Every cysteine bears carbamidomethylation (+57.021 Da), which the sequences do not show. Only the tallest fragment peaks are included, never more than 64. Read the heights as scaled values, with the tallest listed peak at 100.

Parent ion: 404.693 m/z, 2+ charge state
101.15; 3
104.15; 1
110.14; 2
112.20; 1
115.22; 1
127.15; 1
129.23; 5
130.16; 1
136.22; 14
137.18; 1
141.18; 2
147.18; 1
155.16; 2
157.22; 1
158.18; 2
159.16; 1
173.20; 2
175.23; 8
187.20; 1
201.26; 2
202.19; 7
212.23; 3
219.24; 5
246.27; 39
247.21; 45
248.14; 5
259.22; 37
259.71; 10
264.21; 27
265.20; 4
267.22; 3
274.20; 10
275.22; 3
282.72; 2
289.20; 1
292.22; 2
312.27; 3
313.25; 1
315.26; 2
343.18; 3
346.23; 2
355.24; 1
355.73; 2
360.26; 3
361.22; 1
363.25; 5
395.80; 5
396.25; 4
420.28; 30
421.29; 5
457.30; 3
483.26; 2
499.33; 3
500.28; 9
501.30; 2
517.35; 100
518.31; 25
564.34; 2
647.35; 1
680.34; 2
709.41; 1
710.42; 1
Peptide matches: {"QYPGGMR": "secure"}
Chemical formula: C34H53N11O10S; Bond coverage: 4 of 6; From protein: DNA-directed RNA polymerase subunit beta (Nmar_0347, A9A459); Residues: 757-763
Fragment matches: 517.35 -> y5, 259.22 -> y5++, 420.28 -> y4, 264.21 -> a2, 518.31 -> y5 isotope, 136.22 -> immonium Y, 274.20 -> b2-H2O, 500.28 -> y5-NH3, 175.23 -> y1, 421.29 -> y4 isotope, 363.25 -> y3, 395.80 -> p-H2O++, 101.15 -> a1, 499.33 -> y5-H2O, 292.22 -> b2, 158.18 -> y1-NH3, 501.30 -> y5-NH3 isotope

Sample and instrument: Sample source (organism): Nitrosopumilus maritimus SCM1. The study asks how growth temperature and iron availability interact to shape iron requirements and iron use efficiency in the marine ammonia-oxidizing archaeon Nitrosopumilus maritimus SCM1. Cultures were grown at 23, 27 and 32 °C under low-iron (250 nM) and high-iron (1.25 µM) conditions, and whole-cell proteomes were compared. Conditions of this sample: strain: SCM1; material: whole cells; medium: trace metal clean medium with 1 mM ammonia. The peptides come from proteins digested with trypsin. Measured on Orbitrap Fusion. Expect fragment mass errors of up to 0.5 m/z.